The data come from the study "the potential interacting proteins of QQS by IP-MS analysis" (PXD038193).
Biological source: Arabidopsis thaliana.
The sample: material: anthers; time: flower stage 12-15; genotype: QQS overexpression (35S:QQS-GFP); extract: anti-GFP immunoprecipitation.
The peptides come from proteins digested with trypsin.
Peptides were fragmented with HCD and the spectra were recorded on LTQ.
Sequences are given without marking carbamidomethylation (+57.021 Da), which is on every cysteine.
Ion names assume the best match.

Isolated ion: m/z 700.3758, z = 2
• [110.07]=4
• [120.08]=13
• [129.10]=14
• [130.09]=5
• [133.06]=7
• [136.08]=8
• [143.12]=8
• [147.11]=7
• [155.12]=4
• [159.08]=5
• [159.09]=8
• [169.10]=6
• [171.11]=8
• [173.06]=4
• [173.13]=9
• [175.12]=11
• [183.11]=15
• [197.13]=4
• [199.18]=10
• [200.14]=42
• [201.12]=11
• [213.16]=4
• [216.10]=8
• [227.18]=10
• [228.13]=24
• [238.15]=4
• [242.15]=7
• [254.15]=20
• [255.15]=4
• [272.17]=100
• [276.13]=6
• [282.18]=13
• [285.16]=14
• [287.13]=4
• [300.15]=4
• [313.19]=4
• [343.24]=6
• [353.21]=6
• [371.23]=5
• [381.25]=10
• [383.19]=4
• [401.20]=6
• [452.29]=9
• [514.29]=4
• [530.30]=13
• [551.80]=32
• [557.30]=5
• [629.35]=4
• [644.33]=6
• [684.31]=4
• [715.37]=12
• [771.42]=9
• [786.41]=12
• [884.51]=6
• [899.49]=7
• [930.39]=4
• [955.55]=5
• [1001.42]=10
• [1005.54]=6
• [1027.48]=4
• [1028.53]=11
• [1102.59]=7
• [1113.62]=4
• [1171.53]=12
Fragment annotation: 110.07 = immonium H | 120.08 = immonium F | 175.12 = y1 | 216.10 = b2 | 287.13 = b3 | 557.30 = y11^2+ | 629.35 = y5 | 771.42 = y7 | 884.51 = y8 | 955.55 = y9 | 1113.62 = y11
Call: TNASAALAAGIFHR 90%
Calculated monoisotopic mass: 1398.7368 Da
Mass error: +0.2 ppm
Bonds covered: 7 of 13
Observed mass: 1398.737 Da
Likely interfering peptide: NIGIAMDFSESSK [z=2] - 147.11 = y1 | 228.13 = b2 | 285.16 = b3 | 930.39 = y8 | 1001.42 = y9 | 1171.53 = y11